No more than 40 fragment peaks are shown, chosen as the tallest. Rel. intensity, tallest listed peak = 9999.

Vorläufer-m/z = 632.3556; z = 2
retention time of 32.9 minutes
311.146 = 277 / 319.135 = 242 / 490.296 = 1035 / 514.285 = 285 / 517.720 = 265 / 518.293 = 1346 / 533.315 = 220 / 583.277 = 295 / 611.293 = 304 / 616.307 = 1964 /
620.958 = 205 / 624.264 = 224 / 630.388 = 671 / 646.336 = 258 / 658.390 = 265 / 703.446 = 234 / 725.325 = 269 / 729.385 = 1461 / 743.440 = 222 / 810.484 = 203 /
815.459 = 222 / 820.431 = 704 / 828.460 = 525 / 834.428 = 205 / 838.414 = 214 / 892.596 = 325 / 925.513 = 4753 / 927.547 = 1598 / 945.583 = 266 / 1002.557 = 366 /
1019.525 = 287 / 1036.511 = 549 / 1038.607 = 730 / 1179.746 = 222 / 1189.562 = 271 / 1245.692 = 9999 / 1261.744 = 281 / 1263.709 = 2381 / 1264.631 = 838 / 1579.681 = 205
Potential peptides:
1. QPIPVLPTVHY: 0.99
Mods: none
Elemental formula: C61H94N14O15
Calculated monoisotopic mass: 1262.7023 Da
Mass error: -4.5 ppm
Matched intensity: 41%
Cleavages seen: 6 of 10
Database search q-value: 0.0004
Protein match: Succinate dehydrogenase [ubiquinone] flavoprotein subunit, mitochondrial (PDIGIT_LOCUS4577, A0A9W4XH75)
Location: 466-476
Protein's organism: Periconia digitata
Precursor neutral mass: 1262.697 Da
Residues the ladder does not order: Q1-P2, P7-V9, H10-Y11
Peak labels:
319.135 y2
616.307 y5
729.385 y6
828.460 y7
925.513 y8
1038.607 y9
945.583 b9
518.293 b5-17
630.388 b6-18
533.315 b10-17(2+)
1263.709 precursor

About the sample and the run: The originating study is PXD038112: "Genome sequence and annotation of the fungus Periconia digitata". Sampled organism(s): Periconia digitata. Experimental condition: strain: Y3 (CNCM I-4278); material: mycelium. Digest: trypsin. Acquisition instrument: timsTOF Pro.